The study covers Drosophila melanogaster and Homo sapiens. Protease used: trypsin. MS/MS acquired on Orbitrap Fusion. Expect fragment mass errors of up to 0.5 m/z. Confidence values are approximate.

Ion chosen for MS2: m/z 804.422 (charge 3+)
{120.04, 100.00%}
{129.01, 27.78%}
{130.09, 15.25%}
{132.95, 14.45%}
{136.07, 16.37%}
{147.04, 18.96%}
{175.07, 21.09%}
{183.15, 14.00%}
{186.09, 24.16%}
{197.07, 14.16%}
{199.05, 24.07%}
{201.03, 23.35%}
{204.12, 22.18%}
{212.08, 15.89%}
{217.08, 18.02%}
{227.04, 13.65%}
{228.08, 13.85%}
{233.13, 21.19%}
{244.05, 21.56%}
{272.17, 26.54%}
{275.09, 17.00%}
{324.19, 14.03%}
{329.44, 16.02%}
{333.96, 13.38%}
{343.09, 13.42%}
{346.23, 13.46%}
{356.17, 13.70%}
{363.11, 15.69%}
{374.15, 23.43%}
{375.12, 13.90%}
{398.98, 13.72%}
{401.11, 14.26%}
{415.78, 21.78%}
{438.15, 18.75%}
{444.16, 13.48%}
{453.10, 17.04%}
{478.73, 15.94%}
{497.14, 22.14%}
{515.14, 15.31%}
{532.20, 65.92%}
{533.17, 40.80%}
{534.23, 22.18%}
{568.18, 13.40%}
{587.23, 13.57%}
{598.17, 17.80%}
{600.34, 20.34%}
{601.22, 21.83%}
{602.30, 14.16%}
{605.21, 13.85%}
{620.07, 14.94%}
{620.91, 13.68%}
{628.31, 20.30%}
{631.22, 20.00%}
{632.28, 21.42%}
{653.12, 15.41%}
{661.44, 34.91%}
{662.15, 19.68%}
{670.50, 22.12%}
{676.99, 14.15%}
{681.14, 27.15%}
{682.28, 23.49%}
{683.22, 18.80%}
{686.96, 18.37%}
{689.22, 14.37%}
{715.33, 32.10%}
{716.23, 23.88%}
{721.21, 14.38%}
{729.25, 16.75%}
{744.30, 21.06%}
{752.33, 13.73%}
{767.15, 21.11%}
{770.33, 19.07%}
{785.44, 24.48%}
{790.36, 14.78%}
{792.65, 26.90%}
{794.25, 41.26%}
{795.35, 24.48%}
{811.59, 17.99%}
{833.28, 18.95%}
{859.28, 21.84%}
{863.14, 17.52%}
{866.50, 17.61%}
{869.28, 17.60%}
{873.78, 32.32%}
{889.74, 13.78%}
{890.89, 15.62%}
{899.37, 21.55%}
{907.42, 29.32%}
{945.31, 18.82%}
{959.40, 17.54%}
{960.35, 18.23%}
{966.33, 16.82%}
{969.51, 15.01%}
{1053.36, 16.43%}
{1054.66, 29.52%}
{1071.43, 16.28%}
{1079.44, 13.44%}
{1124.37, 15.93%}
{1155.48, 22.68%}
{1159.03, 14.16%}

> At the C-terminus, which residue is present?
Lysine, K.

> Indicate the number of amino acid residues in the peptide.
22 residues long.

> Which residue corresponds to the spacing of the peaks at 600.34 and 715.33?
Observed difference: 114.99. Matching residue: aspartate (D). Residue mass: 115.03.

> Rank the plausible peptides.
1) YPLIIDPSGQATTFLLNEYAGK: very strong, 99%

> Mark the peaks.
120.04 immonium F; 147.04 y(1)+; 186.09 y(2)-H2O+; 204.12 y(2)+; 233.13 a(2)+; 275.09 y(3)+; 346.23 a(3)+; 356.17 b(3)-H2O+; 374.15 b(3)+; 438.15 y(4)+; 600.34 b(5)+; 681.14 y(6)+; 715.33 b(6)+; 794.25 y(7)+; 795.35 y(7)+ iso1; 899.37 b(8)+; 907.42 y(8)+; 1054.66 y(9)+; 1155.48 y(10)+ or b(11)+